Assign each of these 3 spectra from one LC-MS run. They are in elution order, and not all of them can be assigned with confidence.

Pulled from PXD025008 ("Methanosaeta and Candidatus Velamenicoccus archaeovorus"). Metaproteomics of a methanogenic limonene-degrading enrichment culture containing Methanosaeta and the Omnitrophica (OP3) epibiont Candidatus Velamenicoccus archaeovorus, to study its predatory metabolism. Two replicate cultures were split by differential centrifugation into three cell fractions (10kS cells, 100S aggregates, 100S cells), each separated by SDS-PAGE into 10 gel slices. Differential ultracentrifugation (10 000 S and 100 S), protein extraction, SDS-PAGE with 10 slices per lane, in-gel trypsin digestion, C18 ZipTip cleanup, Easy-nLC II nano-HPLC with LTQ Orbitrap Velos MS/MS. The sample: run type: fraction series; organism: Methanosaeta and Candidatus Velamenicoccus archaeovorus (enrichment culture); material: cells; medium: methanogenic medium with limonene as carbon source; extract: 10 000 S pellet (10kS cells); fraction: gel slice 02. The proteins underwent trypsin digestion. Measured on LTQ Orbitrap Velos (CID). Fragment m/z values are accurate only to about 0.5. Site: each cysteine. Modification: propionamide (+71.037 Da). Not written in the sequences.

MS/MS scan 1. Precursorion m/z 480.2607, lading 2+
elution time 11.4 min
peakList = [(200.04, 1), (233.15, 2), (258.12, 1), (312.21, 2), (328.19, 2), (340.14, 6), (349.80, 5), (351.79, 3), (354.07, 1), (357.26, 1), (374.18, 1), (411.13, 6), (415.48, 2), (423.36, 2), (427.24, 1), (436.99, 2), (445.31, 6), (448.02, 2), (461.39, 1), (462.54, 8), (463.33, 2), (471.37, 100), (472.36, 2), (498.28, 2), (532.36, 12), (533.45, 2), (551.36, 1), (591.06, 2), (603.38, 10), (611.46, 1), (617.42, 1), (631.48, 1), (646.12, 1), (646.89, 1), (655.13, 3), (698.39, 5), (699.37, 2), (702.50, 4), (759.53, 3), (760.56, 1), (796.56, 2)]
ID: QEVASAQVK
Match confidence: 0.90
Observed mass: 958.507 Da
Explained peaks: 340.14 b3-17 | 351.79 y7^2 | 411.13 b4-17 | 445.31 y4 | 471.37 parent-18^2 | 498.28 b5-17 | 532.36 y5 | 533.45 y5 13C | 603.38 y6 | 702.50 y7 | 796.56 b8-17

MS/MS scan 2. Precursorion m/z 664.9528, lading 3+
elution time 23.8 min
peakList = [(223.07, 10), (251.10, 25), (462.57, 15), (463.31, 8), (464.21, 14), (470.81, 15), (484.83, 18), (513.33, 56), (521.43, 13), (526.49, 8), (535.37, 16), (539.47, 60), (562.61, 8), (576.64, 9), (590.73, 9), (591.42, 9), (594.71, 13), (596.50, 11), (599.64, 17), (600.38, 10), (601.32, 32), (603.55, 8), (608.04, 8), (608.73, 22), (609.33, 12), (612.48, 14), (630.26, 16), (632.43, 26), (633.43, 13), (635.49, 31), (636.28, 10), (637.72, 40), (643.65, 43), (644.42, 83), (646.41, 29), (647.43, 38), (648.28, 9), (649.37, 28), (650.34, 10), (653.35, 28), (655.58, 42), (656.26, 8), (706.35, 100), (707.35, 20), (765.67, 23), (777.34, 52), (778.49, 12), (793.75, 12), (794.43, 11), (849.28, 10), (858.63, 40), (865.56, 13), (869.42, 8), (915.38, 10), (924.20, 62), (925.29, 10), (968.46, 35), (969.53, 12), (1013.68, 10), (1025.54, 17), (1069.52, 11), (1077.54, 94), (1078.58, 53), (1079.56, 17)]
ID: TM[Oxidation]RDEYGVTM[Oxidation]AGGQGEMK
Match confidence: 0.99
Observed mass: 1991.837 Da
Explained peaks: 464.21 y4 | 484.83 b8^2 | 513.33 y10^2 | 526.49 b9-18^2 | 535.37 b9^2 | 562.61 y11^2 | 591.42 y12^2 | 608.73 b10^2 | 635.49 b11-18^2 | 644.42 b11^2 | 649.37 y6 | 650.34 y6 13C | 706.35 y7 | 707.35 y7 13C | 765.67 b14^2 | 777.34 y8 | 778.49 y8 13C | 793.75 b15^2 | 858.63 b16^2 | 869.42 b7 | 924.20 b17^2 | 968.46 b8 | 969.53 b8 13C | 1025.54 y10 | 1069.52 b9

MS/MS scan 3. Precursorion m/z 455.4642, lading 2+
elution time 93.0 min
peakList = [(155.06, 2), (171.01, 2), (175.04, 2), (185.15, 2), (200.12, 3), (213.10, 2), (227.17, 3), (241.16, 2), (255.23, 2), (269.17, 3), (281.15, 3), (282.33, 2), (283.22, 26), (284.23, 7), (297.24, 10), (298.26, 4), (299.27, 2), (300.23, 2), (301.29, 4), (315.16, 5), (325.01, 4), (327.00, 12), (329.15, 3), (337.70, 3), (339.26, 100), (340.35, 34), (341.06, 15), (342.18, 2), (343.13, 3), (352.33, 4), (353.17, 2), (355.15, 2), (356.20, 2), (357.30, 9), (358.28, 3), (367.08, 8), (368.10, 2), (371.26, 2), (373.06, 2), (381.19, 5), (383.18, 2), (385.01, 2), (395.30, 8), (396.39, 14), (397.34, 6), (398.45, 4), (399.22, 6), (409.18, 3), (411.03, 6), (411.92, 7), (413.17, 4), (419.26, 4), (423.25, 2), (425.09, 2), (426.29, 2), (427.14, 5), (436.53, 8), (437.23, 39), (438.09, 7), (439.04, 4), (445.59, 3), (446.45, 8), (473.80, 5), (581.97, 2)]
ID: no peptide assigned
Observed mass: 908.914 Da